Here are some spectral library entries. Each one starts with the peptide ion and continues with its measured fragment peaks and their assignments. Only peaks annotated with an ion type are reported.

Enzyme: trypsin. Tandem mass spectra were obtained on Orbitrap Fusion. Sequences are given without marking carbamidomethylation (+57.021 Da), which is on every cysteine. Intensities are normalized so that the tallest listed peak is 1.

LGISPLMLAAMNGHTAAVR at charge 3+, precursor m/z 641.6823
143.118; 0.20 [a2]
157.097; 0.14 [int(SP-CO)]
171.113; 0.27 [b2]
175.119; 0.22 [y1]
183.149; 0.53 [int(PL-CO)]
185.092; 0.15 [int(SP)]
201.123; 0.16 [int(IS)]
211.144; 0.73 [int(PL)]
217.137; 0.25 [int(LM-CO)]
245.132; 0.21 [int(LM)]
258.144; 0.30 [int(GIS)]
298.176; 0.30 [int(ISP)]
316.168; 0.15 [int(MLA)]
342.184; 0.45 [int(PLM)]
353.218; 0.12 [b4-H2O]
413.219; 0.11 [y8 2+]
416.262; 0.16 [y4]
429.215; 0.12 [int(SPLM)]
455.268; 0.14 [int(PLML)]
514.259; 0.17 [y10 2+]
517.309; 0.29 [y5]
549.777; 0.24 [y11 2+]
606.320; 0.16 [y12 2+]
654.371; 0.19 [y6]
671.838; 0.16 [y13 2+]
711.389; 0.40 [y7]
825.433; 0.64 [y8]
956.472; 0.71 [y9]
1027.508; 0.88 [y10]
1081.519; 0.13 [y11-NH3]
1098.545; 1.00 [y11]
1211.630; 0.55 [y12]
1342.669; 0.28 [y13]
ID confidence: 0.99

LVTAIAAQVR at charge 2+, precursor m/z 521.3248
175.119; 0.15 [y1]
185.165; 0.60 [a2]
213.159; 0.21 [b2]
296.196; 0.08 [b3-H2O]
473.282; 0.20 [y4]
544.320; 0.56 [y5]
657.403; 0.44 [y6]
728.441; 0.30 [y7]
829.488; 1.00 [y8]
ID confidence: 0.99

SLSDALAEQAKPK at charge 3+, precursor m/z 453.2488
129.102; 0.13 [y1-H2O]
147.113; 0.03 [y1]
157.134; 0.07 [int(AL-CO)]
173.128; 1.00 [a2]
175.071; 0.04 [int(SD-CO)]
185.128; 0.06 [int(AL)]
200.139; 0.06 [int(AK)]
201.087; 0.04 [int(AE)]
201.123; 0.13 [b2]
203.066; 0.20 [int(SD)]
226.155; 0.05 [y2-H2O]
240.098; 0.03 [int(EQ-H2O)]
244.165; 0.21 [y2]
258.108; 0.03 [int(EQ)]
274.103; 0.36 [int(SDA)]
300.155; 0.03 [int(DAL)]
311.135; 0.03 [int(AEQ-H2O)]
328.198; 0.03 [int(QAK)]
329.145; 0.12 [int(AEQ)]
372.261; 0.06 [y3]
386.222; 0.03 [y7 2+]
387.188; 0.04 [int(LSDA)]
400.183; 0.10 [int(AEQA)]
442.764; 0.03 [y8 2+]
443.297; 0.06 [y4]
478.282; 0.03 [y9 2+]
554.331; 0.03 [y5-NH3]
571.356; 0.07 [y5]
579.312; 0.03 [y11 2+]
682.390; 0.03 [y6-H2O]
700.399; 0.14 [y6]
771.436; 0.30 [y7]
884.520; 0.08 [y8]
955.557; 0.03 [y9]
ID confidence: 0.99

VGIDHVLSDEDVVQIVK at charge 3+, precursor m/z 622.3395
129.102; 0.27 [a2]
130.086; 0.23 [y1-NH3]
147.113; 0.49 [y1]
187.107; 0.21 [int(DV-CO)]
203.066; 0.16 [int(SD)]
215.102; 0.16 [int(DV)]
228.134; 0.70 [int(VQ)]
237.135; 0.17 [int(HV)]
245.076; 0.22 [int(DE)]
246.181; 0.49 [y2]
253.093; 0.24 [int(DH)]
314.170; 0.15 [int(DVV)]
327.201; 0.25 [int(VVQ)]
341.218; 0.40 [int(VQI)]
352.161; 0.27 [int(DHV)]
359.265; 0.33 [y3]
366.176; 0.19 [int(IDH)]
423.198; 0.33 [int(GIDH)]
440.286; 0.19 [int(VVQI)]
442.229; 0.20 [int(DVVQ)]
447.135; 0.15 [int(SDED)]
465.245; 0.15 [int(IDHV)]
470.296; 0.28 [y4-NH3]
487.323; 0.50 [y4]
494.272; 0.48 [a5]
522.267; 1.00 [b5]
586.392; 0.94 [y5]
685.460; 0.33 [y6]
734.419; 0.41 [b7]
800.488; 0.42 [y7]
936.475; 0.31 [b9]
1131.588; 0.15 [y10]
1180.548; 0.61 [b11]
1244.667; 0.16 [y11]
ID confidence: 0.99